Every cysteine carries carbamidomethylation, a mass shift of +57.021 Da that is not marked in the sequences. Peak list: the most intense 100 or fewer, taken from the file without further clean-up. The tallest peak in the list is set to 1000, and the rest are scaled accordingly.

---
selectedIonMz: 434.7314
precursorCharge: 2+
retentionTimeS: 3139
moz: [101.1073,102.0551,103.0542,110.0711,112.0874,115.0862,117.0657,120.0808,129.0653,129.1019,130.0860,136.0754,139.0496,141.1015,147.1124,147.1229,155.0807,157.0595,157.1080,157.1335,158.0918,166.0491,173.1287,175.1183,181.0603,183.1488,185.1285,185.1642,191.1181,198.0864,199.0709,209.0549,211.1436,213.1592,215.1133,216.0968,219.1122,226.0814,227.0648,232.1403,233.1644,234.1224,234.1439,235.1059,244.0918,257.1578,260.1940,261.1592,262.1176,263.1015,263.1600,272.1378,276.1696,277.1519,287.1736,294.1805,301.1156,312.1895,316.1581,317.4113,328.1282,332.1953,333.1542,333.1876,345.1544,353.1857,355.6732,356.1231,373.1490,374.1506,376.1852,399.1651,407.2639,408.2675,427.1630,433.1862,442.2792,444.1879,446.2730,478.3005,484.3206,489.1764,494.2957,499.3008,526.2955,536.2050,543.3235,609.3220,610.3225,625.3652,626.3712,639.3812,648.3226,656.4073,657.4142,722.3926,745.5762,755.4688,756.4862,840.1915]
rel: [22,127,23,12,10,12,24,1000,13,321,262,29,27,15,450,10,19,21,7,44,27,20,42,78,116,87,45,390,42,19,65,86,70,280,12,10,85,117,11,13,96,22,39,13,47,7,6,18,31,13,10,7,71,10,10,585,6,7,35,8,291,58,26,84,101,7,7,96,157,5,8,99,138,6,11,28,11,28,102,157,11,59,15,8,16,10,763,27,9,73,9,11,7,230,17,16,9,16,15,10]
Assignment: ENFAIFK
Chance of being right: 99%
Theoretical neutral mass: 867.4491 Da
Precursor error: -0.9 ppm
Share of listed intensity explained: 52%
Backbone bonds with an ion: 5 of 6
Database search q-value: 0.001
From protein: Deacetylase PdaC domain-containing protein (HMPREF9195_01184, A0AA87NS56)
Residues: 186-192
Order taken from the database: E1-N2
Matched peaks: 147.1124 [y1], 294.1805 [y2], 407.2639 [y3], 478.3005 [y4], 625.3652 [y5], 244.0918 [b2], 129.1019 [y1-H2O], 130.0860 [y1-NH3], 276.1696 [y2-H2O], 277.1519 [y2-NH3], 226.0814 [b2-H2O], 227.0648 [b2-NH3], 373.1490 [b3-H2O], 444.1879 [b4-H2O], 102.0551 [a1], 216.0968 [a2], 157.1335 [internal AI-CO], 185.1285 [internal AI], 191.1181 [internal FA-CO], 219.1122 [internal FA], 233.1644 [internal IF-CO], 234.1224 [internal NF-CO], 261.1592 [internal IF], 262.1176 [internal NF], 332.1953 [internal FAI], 333.1542 [internal NFA], 101.1073 [imm. K], 120.0808 [imm. F], 374.1506 [b3-H2O M+1], 408.2675 [y3 M+1], 626.3712 [y5 M+1]
Probably co-isolated: LVLPLTGR, charge 2, m/z 434.78; its peaks: 175.1183 [y1], 213.1592 [b2], 232.1403 [y2], 333.1876 [y3], 446.2730 [y4], 543.3235 [y5], 656.4073 [y6]

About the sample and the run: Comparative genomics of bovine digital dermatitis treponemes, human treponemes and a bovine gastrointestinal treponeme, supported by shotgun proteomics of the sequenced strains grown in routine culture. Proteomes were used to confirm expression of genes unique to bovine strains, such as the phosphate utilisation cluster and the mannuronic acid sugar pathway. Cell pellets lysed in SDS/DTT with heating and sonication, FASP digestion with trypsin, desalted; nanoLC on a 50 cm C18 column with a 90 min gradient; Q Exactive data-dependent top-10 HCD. Sample conditions: material: cell pellet. enzyme=trypsin. Mass spectrometer used: Q Exactive.